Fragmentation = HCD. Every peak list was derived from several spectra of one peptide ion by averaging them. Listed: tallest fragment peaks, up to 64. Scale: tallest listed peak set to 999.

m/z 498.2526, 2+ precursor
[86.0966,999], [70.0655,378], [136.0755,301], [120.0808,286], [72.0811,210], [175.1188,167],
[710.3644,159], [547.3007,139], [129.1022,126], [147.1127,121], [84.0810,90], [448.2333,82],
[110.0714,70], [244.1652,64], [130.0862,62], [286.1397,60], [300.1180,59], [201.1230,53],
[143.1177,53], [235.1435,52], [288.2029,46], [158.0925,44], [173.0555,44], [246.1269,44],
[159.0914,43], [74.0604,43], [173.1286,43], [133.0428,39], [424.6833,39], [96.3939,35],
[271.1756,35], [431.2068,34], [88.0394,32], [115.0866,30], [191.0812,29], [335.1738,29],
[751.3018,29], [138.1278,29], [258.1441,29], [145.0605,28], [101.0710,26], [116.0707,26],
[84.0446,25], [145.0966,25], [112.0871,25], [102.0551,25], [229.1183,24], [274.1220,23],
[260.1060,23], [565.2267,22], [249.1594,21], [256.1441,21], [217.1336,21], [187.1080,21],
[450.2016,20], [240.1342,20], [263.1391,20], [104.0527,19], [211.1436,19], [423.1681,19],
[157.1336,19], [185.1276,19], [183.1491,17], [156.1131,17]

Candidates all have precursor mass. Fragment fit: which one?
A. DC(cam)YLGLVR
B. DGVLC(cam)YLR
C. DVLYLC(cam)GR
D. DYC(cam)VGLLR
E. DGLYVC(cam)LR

E. Matched ions (b and y): 1 for A, 3 for B, 1 for C, 2 for D and 7 for E.

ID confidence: 99%
Marked peaks: 72.0811 -> Imm-V; 86.0966 -> Imm-L/I; 88.0394 -> a1; 112.0871 -> Imm-R-NH3; 133.0428 -> Imm-C(cam); 136.0755 -> Imm-Y; 145.0605 -> a2; 158.0925 -> y1-NH3; 173.0555 -> b2; 175.1188 -> y1; 235.1435 -> internal-YV-CO; 246.1269 -> internal-C(cam)L-CO; 258.1441 -> a3; 260.1060 -> internal-VC(cam); 263.1391 -> internal-YV; 271.1756 -> y2-NH3; 274.1220 -> internal-C(cam)L; 286.1397 -> b3; 288.2029 -> y2; 423.1681 -> internal-YVC(cam); 448.2333 -> y3; 547.3007 -> y4; 710.3644 -> y5